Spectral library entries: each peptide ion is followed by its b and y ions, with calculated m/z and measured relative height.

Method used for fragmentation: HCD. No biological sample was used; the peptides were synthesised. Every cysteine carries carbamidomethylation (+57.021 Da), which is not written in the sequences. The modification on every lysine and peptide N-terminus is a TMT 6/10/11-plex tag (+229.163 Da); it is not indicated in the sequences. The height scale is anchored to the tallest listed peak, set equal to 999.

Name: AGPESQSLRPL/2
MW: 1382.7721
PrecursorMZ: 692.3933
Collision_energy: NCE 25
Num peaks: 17
229.155 180 y2
301.207 200 b1
358.229 110 b2
385.256 40 y3
498.340 20 y4
578.320 999 b9++
584.324 170 b4
626.846 30 b10++
671.356 80 b5
713.430 20 y6
799.415 60 b6
800.462 170 y7
886.447 60 b7
999.531 40 b8
1026.558 80 y9
1083.579 180 y10
1155.632 50 b9

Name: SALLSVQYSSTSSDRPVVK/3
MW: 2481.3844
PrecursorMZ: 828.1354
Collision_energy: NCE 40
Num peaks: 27
317.202 470 b1
336.236 50 y4++
376.276 839 y1
388.239 899 b2
414.287 350 y5++
475.344 310 y2
501.323 999 b3
515.316 50 y7++
558.832 40 y8++
574.413 60 y3
614.407 659 b4
671.465 669 y4
696.388 50 y11++
701.440 689 b5
777.920 80 y12++
800.508 210 b6
827.566 220 y5
841.949 60 y13++
928.567 240 b7
934.999 60 y15++
991.541 90 y16++
1116.657 50 y8
1217.705 50 y9
1304.737 90 y10
1391.769 180 y11
1554.833 150 y12
1682.891 80 y13

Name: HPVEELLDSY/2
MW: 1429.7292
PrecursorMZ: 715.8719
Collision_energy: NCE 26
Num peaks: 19
182.081 140 y1
269.113 210 y2
367.229 200 b1
384.140 50 y3
411.221 829 b5++
467.763 979 b6++
497.224 30 y4
524.305 170 b7++
563.350 170 b3
581.819 999 b8++
610.308 20 y5
625.335 669 b9++
692.393 170 b4
821.435 450 b5
868.393 10 y7
934.520 629 b6
1047.604 400 b7
1162.631 290 b8
1249.663 50 b9

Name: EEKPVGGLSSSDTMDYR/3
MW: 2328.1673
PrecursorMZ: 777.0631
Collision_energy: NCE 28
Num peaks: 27
175.119 50 y1
338.182 819 y2
359.213 20 b1
423.260 70 b3++
471.787 20 b4++
488.255 40 b2
521.321 70 b5++
549.832 40 b6++
578.342 50 b7++
634.884 90 b8++
678.400 60 b9++
685.297 130 y5
721.916 30 b10++
742.838 10 y14++
765.432 20 b11++
822.946 260 b12++
845.513 20 b3
873.470 20 b13++
921.467 30 y15++
938.990 20 b14++
974.388 20 y8
985.988 20 y16++
996.503 999 b15++
1061.420 30 y9
1078.035 20 b16++
1288.547 30 y12
1484.669 20 y14

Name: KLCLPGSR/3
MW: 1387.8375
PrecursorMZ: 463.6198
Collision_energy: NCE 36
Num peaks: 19
175.119 559 y1
208.616 50 y4++
262.151 20 y2
294.218 230 b1++
319.172 50 y3
350.760 190 b2++
416.225 529 y4
430.775 999 b3++
487.317 629 b4++
529.309 140 y5
535.843 40 b5++
564.354 410 b6++
587.428 40 b1
607.870 290 b7++
689.340 190 y6
700.512 20 b2
802.424 220 y7
860.543 40 b3
973.627 50 b4

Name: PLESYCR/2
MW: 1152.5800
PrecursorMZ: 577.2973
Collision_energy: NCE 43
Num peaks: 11
175.119 999 y1
327.223 50 b1
335.150 180 y2
440.307 350 b2
498.213 110 y3
569.350 859 b3
585.245 689 y4
656.382 839 b4
714.288 190 y5
819.445 160 b5
827.372 170 y6

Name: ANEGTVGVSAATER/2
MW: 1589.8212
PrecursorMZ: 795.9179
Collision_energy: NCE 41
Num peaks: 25
175.119 999 y1
301.207 529 b1
304.162 120 y2
405.209 90 y3
415.250 400 b2
476.246 110 y4
544.293 350 b3
547.283 120 y5
601.314 290 b4
634.315 160 y6
702.362 679 b5
733.384 60 y7
790.405 250 y8
801.430 340 b6
858.452 729 b7
889.474 150 y9
957.520 190 b8
990.521 80 y10
1044.552 120 b9
1047.543 340 y11
1115.589 60 b10
1176.585 100 y12
1186.627 60 b11
1287.674 10 b12
1290.628 160 y13